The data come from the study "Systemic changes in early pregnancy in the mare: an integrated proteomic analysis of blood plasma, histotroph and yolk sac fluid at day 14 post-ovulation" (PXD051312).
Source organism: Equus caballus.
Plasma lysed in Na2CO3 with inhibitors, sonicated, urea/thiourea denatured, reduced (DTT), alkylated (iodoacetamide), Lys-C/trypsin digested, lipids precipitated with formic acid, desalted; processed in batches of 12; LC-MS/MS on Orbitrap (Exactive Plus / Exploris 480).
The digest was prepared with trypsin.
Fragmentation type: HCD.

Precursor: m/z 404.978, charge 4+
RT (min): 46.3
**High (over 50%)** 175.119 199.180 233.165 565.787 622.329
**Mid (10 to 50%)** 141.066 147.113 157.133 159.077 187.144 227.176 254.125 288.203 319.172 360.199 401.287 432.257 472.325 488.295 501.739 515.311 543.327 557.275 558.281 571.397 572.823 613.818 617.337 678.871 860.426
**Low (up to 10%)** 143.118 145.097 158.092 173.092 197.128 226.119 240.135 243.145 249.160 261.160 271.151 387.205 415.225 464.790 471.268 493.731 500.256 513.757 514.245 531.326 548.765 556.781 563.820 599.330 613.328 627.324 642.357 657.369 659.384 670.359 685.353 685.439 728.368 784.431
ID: FLLINRNEENRAK, secure
Modifications: none
Theoretical neutral mass: 1615.8794 Da
Intensity explained: 38%
Backbone bonds with an ion: 8 of 12
Protein: Solute carrier family 2, facilitated glucose transporter member 1 (SLC2A1, A0A3Q2HV80)
Location: 275-287
Protein's organism: Equus caballus
Peak identities: 147.113 (y(1)); 233.165 (a(2)); 261.160 (b(2)); 415.225 (y(10)+++); 471.268 (y(4)-NH3); 488.295 (y(4)); 500.256 (y(8)-NH3++); 557.275 (y(9)-NH3++); 565.787 (y(9)++); 599.330 (y(5)-H2O); 613.818 (b(10)-NH3++); 617.337 (y(5)); 622.329 (b(10)++); 670.359 (y(11)-NH3++); 678.871 (y(11)++); 728.368 (y(6)-H2O); 860.426 (y(7))
Likely interfering peptide: ADTLRGAVLGSR (3+, m/z 405.90): 175.119 (y(1)); 319.172 (y(3)); 432.257 (y(4)); 531.326 (y(5)); 659.384 (y(7)); 784.431 (b(8))